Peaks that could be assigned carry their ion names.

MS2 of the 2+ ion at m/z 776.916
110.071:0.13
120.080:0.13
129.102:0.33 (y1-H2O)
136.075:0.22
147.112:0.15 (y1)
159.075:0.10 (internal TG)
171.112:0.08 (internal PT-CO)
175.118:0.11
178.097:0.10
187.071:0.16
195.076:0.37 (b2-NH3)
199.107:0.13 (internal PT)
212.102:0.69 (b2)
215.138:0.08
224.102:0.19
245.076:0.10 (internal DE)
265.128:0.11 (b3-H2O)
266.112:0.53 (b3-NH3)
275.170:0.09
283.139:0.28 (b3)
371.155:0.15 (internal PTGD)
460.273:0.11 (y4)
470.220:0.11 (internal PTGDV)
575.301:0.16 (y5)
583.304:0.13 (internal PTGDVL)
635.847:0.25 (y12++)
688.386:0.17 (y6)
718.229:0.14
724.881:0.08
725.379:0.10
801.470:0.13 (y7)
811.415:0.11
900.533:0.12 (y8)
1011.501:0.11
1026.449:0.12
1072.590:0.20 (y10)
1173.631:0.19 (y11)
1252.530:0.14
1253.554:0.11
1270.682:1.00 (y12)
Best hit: NPAPTGDVLLDEALK
Estimated confidence: 99%
Share of listed intensity explained: 72%; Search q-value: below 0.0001; Organism: Mytilus edulis

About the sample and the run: Organism(s): Mytilus edulis. Conditions of this sample: material: digestive gland mitochondria; extract: phosphoprotein enrichment; treatment: hypoxia-reoxygenation (10 min anoxia, 15 min reoxygenation). The protease here was trypsin. Tandem mass spectra were obtained on Q Exactive.